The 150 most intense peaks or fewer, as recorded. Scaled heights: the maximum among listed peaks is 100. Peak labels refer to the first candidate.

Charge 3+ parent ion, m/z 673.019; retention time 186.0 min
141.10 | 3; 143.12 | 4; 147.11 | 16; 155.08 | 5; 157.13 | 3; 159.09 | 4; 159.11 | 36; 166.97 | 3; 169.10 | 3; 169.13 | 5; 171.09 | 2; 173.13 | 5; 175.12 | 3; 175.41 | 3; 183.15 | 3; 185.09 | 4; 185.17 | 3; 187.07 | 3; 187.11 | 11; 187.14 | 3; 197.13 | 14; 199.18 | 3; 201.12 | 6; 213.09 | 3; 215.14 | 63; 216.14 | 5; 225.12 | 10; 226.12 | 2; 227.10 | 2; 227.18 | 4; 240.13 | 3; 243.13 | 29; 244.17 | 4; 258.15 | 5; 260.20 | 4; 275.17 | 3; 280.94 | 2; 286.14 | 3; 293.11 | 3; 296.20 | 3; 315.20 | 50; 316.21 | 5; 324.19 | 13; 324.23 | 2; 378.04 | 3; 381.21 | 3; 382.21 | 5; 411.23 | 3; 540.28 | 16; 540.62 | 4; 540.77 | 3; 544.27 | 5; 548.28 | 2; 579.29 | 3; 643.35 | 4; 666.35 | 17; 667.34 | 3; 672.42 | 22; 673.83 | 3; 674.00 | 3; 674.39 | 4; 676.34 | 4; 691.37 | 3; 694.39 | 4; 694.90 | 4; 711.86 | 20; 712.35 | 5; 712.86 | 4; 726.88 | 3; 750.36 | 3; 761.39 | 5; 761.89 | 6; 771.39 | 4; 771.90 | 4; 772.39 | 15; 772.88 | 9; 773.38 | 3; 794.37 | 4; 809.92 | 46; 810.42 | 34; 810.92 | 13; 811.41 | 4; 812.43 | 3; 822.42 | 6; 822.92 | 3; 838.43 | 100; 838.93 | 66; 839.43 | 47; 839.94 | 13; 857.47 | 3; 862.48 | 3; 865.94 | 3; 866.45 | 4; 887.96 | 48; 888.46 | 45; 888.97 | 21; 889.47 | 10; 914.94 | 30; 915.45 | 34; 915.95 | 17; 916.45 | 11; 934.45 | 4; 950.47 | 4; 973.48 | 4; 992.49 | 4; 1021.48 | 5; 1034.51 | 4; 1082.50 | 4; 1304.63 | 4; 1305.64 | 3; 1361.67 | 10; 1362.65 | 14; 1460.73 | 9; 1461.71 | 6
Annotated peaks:
147.11 y1
315.20 y3
544.27 y5
772.39 y7
676.34 y11²⁺
711.86 y12²⁺
761.39 y13²⁺
809.92 y14²⁺
838.43 y15²⁺
887.96 y16²⁺
243.13 b2
201.12 y2-NH3
225.12 b2-H2O
324.19 b3-H2O
381.21 b4-H2O
215.14 a2
141.10 int PA-CO
155.08 int GP
169.10 int PA
169.13 int PV-CO
185.09 int DP-CO
197.13 int PV
213.09 int DP
216.14 a2+i
316.21 y3+i
761.89 y13²⁺+i
773.38 y7+i
810.42 y14²⁺+i
810.92 y14²⁺+2i
838.93 y15²⁺+i
839.43 y15²⁺+2i
839.94 y15²⁺+3i
888.46 y16²⁺+i
888.97 y16²⁺+2i
889.47 y16²⁺+3i
Best match: ELVGPVARFFEEVNDPAK
Chance of being right: 99%
Intensity explained: 61%; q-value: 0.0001; Taxon: Mus musculus; Residues the ladder does not order: E1-L2, R8-E11, E12-V13, N14-D15, P16-A17

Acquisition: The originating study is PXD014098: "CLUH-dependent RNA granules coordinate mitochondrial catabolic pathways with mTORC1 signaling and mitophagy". Organism of origin: Mus musculus. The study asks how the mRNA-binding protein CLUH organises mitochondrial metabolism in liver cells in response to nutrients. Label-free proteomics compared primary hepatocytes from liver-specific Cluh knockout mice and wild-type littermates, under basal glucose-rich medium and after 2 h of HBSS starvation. Conditions of this sample: material: primary hepatocytes; genotype: liver-specific Cluh knockout. The protein sample was treated with trypsin for digestion. Fragmentation: HCD; instrument: Q Exactive.